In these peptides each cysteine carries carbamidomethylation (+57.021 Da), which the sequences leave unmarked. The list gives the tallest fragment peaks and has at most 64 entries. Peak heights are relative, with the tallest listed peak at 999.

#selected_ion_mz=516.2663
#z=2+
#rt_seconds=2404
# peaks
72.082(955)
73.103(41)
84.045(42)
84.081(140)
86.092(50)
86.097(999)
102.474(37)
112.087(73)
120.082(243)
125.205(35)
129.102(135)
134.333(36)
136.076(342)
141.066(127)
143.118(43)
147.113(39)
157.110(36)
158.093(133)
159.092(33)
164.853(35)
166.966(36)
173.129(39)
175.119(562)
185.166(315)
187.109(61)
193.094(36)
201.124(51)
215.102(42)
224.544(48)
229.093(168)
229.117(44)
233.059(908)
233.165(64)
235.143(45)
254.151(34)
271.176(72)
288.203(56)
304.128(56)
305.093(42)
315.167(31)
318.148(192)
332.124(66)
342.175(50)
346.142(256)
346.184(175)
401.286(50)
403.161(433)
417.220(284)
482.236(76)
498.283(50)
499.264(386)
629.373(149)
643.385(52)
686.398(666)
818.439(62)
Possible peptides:
  [+27.9949]-GM[+15.9949]IGIVAGGGR	fairly high
Formula: C42H74N14O14S
Calculated monoisotopic mass: 1030.5230 Da
Species: Sordaria macrospora
Peak labels: y1 175.119, y4 346.184, y5 417.220, y7 629.373, y8 686.398, b2 233.059, b3 346.142, b4 403.161, y1-H2O 157.110, y1-NH3 158.093, y6-NH3 499.264, a3 318.148, imm V 72.082, imm L/I 86.097, imm R-NH3 112.087

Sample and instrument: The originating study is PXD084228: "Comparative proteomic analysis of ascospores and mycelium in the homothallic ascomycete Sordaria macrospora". The sample was taken from Sordaria macrospora. The study compares the proteomes of wild-type Sordaria macrospora sexual spores (ascospores) and vegetative mycelium to understand spore stress resistance. Three biological replicates per stage were analysed by label-free quantitative LC-MS after gel fractionation of each sample. Mycelium (liquid SWG, 4 days) or ascospores (solid SWG, 9-12 days) ground in liquid nitrogen, lysed; 12% SDS-PAGE lanes cut into 6 slices, in-gel digestion, C18 STAGE tips; nanoLC C18 on Q Exactive HF, data-dependent top-10 HCD. Conditions of this sample: genotype: wild type; medium: SWG medium. Peptides were produced with trypsin as the protease. For these measurements the instrument was Q Exactive HF and fragmentation was done by HCD.